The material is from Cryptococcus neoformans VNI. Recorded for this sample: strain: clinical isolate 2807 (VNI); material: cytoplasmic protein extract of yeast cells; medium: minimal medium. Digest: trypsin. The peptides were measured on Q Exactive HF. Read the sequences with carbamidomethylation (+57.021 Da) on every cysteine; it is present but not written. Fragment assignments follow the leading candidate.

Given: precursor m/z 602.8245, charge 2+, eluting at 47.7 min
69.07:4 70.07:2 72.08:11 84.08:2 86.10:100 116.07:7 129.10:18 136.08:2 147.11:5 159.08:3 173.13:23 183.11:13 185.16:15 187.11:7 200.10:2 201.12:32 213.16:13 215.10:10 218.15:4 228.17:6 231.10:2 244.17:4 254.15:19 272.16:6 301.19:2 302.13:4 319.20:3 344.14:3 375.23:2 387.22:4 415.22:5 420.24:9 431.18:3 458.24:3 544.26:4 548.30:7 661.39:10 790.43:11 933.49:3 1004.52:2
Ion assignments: y1 147.11; y2 218.15; y3 319.20; y4 420.24; y5 548.30; y6 661.39; y7 790.43; y8 933.49; y9 1004.52; b2 201.12; b3 272.16; b4 415.22; b5 544.26; y1-H2O 129.10; y3-H2O 301.19; y8-H2O^2+ 458.24; b2-H2O 183.11; b3-H2O 254.15; a2 173.13; a3 244.17; a4 387.22; int(SA) 159.08; int(AE[+14.0157]-CO) 187.11; int(AE[+14.0157]) 215.10; int(SAE[+14.0157]) 302.13; int(AE[+14.0157]E) 344.14; int(SAE[+14.0157]E) 431.18; immonium K-NH3 84.08; immonium L/I 86.10
Top hit: ISAE[+14.0157]ELQTTAK
Confidence: probable
Modifications: methylation on E4
Precursor error: -0.2 ppm
Bond coverage: 9 of 10
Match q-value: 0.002
Order not shown by the fragments: I1-S2